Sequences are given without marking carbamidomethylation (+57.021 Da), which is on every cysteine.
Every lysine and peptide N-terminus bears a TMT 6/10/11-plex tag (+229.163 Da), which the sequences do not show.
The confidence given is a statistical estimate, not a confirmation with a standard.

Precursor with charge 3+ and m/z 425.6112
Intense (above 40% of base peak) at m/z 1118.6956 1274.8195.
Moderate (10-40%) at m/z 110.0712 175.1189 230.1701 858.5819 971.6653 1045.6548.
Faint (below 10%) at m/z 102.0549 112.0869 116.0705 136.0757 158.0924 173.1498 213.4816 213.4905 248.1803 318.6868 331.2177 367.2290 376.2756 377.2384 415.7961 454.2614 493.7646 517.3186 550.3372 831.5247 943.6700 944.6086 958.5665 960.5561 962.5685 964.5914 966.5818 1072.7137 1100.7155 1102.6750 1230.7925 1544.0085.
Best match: TLGKLER
Match confidence: 0.98
Modified residues: only the fixed ones
Error: -0.5 ppm
Cleavages seen: 5 of 6
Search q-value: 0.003
Taxon: Homo sapiens
Measured neutral mass: 1273.812 Da
Stretches of unproven order: G3-K4
What each peak is: 1274.82 = parent, 175.12 = y1, 230.17 = whole tag, 858.58 = b4, 971.67 = b5, 1100.72 = b6, 943.67 = a5, 158.09 = y1-NH3, 1072.71 = a6, 944.61 = y6, 331.22 = b1, 112.09 = immonium R-NH3, 831.52 = y5, 102.05 = immonium E

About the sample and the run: Sample from Homo sapiens. Conditions of this sample: material: esophageal biopsy; multiplexed: Barrett's esophagus, paired adjacent normal and non-Barrett's control biopsies. Peptides were generated by digestion with trypsin. Instrument | Q Exactive HF-X. Fragment m/z values are singly charged equivalents where a charge could be assigned, and as recorded otherwise.